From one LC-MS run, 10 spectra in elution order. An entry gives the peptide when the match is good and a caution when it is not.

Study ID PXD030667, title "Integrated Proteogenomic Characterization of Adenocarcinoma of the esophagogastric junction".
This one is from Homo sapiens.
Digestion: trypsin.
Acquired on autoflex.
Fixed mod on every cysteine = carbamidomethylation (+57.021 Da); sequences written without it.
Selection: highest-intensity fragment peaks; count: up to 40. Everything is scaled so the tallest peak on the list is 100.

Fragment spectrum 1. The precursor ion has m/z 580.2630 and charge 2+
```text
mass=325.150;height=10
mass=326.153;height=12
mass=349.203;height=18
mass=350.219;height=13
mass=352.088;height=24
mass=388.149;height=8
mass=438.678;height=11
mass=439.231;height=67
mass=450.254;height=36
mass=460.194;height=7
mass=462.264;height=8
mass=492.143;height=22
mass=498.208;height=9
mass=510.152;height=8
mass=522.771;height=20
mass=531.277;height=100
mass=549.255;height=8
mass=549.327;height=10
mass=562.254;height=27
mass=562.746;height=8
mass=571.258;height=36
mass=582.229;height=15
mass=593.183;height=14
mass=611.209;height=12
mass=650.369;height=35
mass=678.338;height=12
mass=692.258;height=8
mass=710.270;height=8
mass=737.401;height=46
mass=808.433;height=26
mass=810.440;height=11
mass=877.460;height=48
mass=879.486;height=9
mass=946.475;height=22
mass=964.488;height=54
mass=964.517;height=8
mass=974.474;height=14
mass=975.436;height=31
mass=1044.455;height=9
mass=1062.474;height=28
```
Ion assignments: 531.277 (prec-98^2), 439.231 (y9-98^2), 964.488 (y10-98), 877.460 (y9-98), 737.401 (y7), 571.258 (prec-18^2), 450.254 (y4), 650.369 (y6), 975.436 (y9), 1062.474 (y10), 808.433 (y8), 352.088 (b3), 492.143 (b5-18), 349.203 (y3), 611.209 (b6), 325.150 (b4-98), 549.327 (y5), 1044.455 (y10-18), 692.258 (b7-18), 510.152 (b5), 710.270 (b7)
Match: PSS(+79.97)ASTVTTTK (high, 98%)

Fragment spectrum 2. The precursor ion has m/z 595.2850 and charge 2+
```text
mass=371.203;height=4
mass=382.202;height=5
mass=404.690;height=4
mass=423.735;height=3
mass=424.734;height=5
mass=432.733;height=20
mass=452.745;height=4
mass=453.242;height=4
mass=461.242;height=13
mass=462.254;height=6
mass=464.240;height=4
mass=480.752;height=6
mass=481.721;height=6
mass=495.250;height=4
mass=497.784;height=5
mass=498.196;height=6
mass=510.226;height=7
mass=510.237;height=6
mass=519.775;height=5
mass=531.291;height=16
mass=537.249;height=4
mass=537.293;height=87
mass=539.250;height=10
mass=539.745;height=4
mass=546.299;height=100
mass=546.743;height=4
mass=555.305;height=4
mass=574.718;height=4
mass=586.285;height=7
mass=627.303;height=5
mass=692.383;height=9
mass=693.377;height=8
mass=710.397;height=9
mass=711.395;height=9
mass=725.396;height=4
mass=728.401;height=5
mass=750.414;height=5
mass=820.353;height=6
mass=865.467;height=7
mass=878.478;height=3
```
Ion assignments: 546.299 (prec-98^2), 432.733 (y9-98^2), 692.383 (b8), 710.397 (y7-98), 586.285 (prec-18^2), 481.721 (y9^2), 498.196 (y4), 510.237 (y10^2), 404.690 (y7^2)
Match: LGGPGPGRPSS(+79.97)K (low, 40%); LGGPGPGRPS(+79.97)SK (very low, 25%)

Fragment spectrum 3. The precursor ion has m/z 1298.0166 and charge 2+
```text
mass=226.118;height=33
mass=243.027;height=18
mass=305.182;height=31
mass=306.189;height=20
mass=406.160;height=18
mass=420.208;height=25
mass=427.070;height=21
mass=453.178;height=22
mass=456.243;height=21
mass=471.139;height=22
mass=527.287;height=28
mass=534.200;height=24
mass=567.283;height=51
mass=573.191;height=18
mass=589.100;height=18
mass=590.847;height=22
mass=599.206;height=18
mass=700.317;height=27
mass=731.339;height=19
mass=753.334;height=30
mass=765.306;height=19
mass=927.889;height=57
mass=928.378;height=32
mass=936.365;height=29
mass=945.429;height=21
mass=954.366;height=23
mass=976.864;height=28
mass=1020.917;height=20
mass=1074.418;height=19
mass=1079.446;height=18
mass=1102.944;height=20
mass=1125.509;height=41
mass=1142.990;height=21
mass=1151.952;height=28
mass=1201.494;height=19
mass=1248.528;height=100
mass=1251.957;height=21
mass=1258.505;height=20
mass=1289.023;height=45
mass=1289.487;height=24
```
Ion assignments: 1248.528 (prec-98^2), 927.889 (y17-98^2), 567.283 (y5), 1289.023 (prec-17^2), 1125.509 (y10), 305.182 (y3), 753.334 (y7), 527.287 (b5), 976.864 (y17^2), 420.208 (y4), 456.243 (b4), 1020.917 (y19-98^2)
Match: VIENADGS(+79.97)EEETDTRDADFN(+0.98)GTK isolated at M+1 (low, 40%)

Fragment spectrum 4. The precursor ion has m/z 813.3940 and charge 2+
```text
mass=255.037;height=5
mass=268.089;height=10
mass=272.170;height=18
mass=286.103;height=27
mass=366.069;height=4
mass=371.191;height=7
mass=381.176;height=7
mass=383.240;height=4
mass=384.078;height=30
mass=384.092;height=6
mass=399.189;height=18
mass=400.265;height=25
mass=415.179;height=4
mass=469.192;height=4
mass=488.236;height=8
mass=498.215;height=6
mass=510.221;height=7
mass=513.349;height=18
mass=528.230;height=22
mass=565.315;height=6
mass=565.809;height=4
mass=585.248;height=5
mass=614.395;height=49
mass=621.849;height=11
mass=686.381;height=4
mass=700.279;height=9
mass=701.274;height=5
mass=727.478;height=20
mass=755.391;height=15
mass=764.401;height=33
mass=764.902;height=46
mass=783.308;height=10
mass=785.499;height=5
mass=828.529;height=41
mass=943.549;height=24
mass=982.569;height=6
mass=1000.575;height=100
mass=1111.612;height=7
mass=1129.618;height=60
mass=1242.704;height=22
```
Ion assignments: 1000.575 (y9), 1129.618 (y10), 614.395 (y5), 764.902 (prec-98^2 iso1), 828.529 (y7), 764.401 (prec-98^2), 384.078 (b3), 286.103 (b3-98), 400.265 (y3), 943.549 (y8), 528.230 (b5-98), 1242.704 (y11), 727.478 (y6), 399.189 (b4-98), 513.349 (y4), 272.170 (y2), 621.849 (y11^2), 700.279 (b7-98), 1111.612 (y10-18), 565.315 (y10^2), 982.569 (y9-18), 585.248 (b6-98), 255.037 (b2), 366.069 (b3-18), 686.381 (y12^2), 383.240 (y3-17), 415.179 (internal LEGD)
Match: SS(+79.97)ELEGDTITLKPR (fairly high, 85%); S(+79.97)SELEGDTITLKPR (very low, 10%)

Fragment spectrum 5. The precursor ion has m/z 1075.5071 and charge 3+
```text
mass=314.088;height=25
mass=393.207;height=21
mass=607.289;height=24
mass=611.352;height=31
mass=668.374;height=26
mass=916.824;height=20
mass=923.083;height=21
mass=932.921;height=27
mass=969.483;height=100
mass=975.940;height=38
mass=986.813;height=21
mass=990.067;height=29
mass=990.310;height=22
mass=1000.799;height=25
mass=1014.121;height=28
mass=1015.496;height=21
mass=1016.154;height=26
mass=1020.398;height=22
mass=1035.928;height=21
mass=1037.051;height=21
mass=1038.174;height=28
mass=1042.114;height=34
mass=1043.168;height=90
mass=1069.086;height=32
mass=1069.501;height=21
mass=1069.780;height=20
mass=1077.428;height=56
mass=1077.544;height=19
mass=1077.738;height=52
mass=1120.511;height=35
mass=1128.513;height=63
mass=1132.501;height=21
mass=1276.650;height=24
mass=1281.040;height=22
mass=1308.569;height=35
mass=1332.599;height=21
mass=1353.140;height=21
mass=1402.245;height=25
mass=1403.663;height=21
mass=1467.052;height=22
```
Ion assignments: no ion series assigned
Match: not identified

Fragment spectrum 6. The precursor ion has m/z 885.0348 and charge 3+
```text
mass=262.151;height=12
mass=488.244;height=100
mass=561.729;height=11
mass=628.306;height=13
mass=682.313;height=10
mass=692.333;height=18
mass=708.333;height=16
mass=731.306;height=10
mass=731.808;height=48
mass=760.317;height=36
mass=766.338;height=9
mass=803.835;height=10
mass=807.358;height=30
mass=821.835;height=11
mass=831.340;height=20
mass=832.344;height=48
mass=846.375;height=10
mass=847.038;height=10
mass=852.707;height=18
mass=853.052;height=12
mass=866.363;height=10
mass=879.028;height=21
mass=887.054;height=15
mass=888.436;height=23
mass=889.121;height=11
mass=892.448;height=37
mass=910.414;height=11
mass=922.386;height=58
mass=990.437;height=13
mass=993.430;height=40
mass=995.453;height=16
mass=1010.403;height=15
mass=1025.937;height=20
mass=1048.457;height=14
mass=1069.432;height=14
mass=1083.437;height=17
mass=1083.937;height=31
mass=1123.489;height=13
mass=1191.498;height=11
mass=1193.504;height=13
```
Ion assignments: 488.244 (y4), 922.386 (y8), 731.808 (y14^2), 832.344 (y17^2), 993.430 (y9), 892.448 (b9-98), 760.317 (y15^2), 1083.937 (b22^2 iso1), 807.358 (y7), 879.028 (prec-18^3), 692.333 (y6), 1083.437 (b22^2), 1193.504 (y11), 990.437 (b9), 262.151 (y2), 821.835 (b17-18^2), 561.729 (y10^2), 1191.498 (b12), 803.835 (y16^2), 866.363 (b18^2), 766.338 (b16^2)
Match: HIGLDS(+79.97)SSIGSGPGDAEADDGFPESR (low, 40%); HIGLDSS(+79.97)SIGSGPGDAEADDGFPESR (low, 40%); HIGLDSSS(+79.97)IGSGPGDAEADDGFPESR (very low, 10%)

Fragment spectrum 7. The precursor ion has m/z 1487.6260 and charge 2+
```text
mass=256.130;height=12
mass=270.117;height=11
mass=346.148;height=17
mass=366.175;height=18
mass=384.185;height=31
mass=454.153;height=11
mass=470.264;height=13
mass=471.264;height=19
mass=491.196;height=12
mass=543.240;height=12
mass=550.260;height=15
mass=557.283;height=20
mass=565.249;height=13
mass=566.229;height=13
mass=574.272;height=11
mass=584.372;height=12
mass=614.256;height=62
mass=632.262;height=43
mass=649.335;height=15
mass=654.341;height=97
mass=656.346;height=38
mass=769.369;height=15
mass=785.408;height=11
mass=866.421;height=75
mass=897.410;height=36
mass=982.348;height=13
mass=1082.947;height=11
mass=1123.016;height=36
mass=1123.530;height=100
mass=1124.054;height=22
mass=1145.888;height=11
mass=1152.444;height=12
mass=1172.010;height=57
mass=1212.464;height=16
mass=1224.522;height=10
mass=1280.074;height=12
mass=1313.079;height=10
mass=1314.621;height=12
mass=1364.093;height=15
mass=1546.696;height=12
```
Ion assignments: 654.341 (y6), 866.421 (y8), 614.256 (b7-18), 1172.010 (y23^2), 632.262 (b7), 897.410 (b10), 1123.016 (y23-98^2), 384.185 (internal PGTGA), 557.283 (y5), 346.148 (b3), 769.369 (y7), 470.264 (y4), 256.130 (internal TPG), 1314.621 (y28-98^2)
Match: M(+15.99)TPGTGAPPAPGDFSGEGS(+79.97)QGLPDPSPEPK (medium, 80%); M(+15.99)TPGTGAPPAPGDFS(+79.97)GEGSQGLPDPSPEPK (very low, 10%)

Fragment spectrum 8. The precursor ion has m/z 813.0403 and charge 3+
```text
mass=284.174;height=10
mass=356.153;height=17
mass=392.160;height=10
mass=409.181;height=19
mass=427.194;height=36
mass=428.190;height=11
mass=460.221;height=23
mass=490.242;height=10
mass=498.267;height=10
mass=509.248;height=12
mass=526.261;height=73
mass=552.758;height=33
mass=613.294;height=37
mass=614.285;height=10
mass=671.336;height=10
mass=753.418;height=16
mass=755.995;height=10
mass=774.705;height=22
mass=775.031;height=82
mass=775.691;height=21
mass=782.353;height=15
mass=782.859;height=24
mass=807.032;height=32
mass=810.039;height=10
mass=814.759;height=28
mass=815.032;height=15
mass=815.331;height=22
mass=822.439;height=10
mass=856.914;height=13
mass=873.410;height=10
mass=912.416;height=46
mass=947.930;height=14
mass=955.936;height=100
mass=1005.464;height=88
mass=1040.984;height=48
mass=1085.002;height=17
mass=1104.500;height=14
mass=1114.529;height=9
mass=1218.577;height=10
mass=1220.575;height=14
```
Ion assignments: 955.936 (y17^2), 1005.464 (y18^2), 526.261 (b7), 1040.984 (y19^2), 912.416 (y16^2), 613.294 (b8), 427.194 (b6), 552.758 (y10^2), 807.032 (prec-17^3), 782.859 (y14^2 iso1), 460.221 (internal PTFN), 409.181 (b6-18), 356.153 (b5), 753.418 (y7), 782.353 (y14^2), 1104.500 (y10), 1218.577 (b13), 873.410 (b10), 822.439 (y8-98), 498.267 (a7), 284.174 (y2)
Match: GGPGSAVSPYPTFNPSS(+79.97)DVAALHK isolated at M+1 (medium, 65%); GGPGSAVSPYPTFNPS(+79.97)SDVAALHK isolated at M+1 (very low, 25%)

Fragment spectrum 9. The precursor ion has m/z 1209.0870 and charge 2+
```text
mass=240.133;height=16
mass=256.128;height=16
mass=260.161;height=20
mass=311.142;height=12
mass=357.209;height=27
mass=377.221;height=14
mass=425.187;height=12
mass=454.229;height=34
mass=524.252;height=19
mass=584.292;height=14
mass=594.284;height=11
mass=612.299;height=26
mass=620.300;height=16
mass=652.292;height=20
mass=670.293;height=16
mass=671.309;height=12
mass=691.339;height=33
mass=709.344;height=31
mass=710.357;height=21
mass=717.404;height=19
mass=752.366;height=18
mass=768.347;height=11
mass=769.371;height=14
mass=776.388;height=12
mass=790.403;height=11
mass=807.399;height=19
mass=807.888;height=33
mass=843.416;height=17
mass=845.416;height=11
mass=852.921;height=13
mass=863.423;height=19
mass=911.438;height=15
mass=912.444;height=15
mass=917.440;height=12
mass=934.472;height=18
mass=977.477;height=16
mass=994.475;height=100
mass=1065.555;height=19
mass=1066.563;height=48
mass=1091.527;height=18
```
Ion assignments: 357.209 (y4), 260.161 (y3), 1065.555 (y12), 843.416 (b8), 912.444 (b9-18)
Match: IFPPETSASVAAT(+79.97)PPPSTASAPAAV (low, 50%); IFPPETSAS(+79.97)VAATPPPSTASAPAAV (very low, 5%)

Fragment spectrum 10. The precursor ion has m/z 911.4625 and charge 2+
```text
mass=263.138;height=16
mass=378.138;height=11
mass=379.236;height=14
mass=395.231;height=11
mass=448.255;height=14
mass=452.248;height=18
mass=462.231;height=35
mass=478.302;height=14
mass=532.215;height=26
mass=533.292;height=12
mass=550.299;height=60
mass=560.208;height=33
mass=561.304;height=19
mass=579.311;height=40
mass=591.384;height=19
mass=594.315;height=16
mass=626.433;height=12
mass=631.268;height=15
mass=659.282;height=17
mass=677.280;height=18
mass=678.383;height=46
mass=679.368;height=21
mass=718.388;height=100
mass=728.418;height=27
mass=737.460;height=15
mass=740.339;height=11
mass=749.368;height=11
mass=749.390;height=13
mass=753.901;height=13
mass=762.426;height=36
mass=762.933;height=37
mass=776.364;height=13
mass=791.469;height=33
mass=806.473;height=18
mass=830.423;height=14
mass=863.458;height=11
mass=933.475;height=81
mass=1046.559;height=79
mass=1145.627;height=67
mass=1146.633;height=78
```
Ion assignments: 718.388 (y7), 933.475 (y9), 1046.559 (y10), 1146.633 (y11 iso1), 1145.627 (y11), 550.299 (y5), 678.383 (b7-98), 579.311 (b6-98), 762.933 (y15-98^2 iso1), 762.426 (y15-98^2), 560.208 (b5-18), 791.469 (b8-98), 677.280 (b6), 659.282 (b6-18), 776.364 (b7), 378.138 (internal S(+79.97)PL), 395.231 (internal PISP)
Match: EAS(+79.97)PLVVISQPAPISPH (fairly high, 90%)